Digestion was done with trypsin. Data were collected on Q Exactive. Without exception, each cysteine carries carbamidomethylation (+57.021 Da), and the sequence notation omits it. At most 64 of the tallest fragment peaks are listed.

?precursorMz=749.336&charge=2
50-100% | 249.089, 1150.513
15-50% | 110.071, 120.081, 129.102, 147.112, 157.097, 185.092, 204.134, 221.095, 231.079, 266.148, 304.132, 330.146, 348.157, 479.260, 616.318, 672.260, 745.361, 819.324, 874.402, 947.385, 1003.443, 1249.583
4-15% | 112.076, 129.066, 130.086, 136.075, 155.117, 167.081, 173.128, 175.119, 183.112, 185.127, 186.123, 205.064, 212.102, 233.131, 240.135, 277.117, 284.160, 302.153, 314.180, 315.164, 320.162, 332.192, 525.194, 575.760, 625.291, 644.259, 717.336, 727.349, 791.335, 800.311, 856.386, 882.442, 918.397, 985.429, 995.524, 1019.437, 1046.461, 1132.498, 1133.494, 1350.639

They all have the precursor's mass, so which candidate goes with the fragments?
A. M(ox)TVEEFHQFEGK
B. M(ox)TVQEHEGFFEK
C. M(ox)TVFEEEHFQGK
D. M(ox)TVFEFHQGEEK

Selected: C, M(ox)TVFEEEHFQGK. Matched ions (b and y): 10 for A, 8 for B, 15 for C and 11 for D.

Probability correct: 0.99
Peak assignments:
110.071,imm. H
120.081,imm. F
129.102,y1-H2O
130.086,y1-NH3
147.112,y1
185.092,b2-CH4SO
186.123,y2-H2O
204.134,y2
221.095,a2
231.079,b2-H2O
249.089,b2
277.117,FE internal
284.160,b3-CH4SO
314.180,y3-H2O
315.164,y3-NH3
320.162,a3
330.146,b3-H2O
332.192,y3
348.157,b3
479.260,y4
525.194,EEEH internal
575.760,y9++
616.318,y5
625.291,y10++
717.336,precursor-CH4SO++
727.349,y6-H2O
745.361,y6
856.386,y7-H2O
874.402,y7
985.429,y8-H2O
1003.443,y8
1132.498,y9-H2O
1133.494,y9-NH3
1150.513,y9
1249.583,y10
1350.639,y11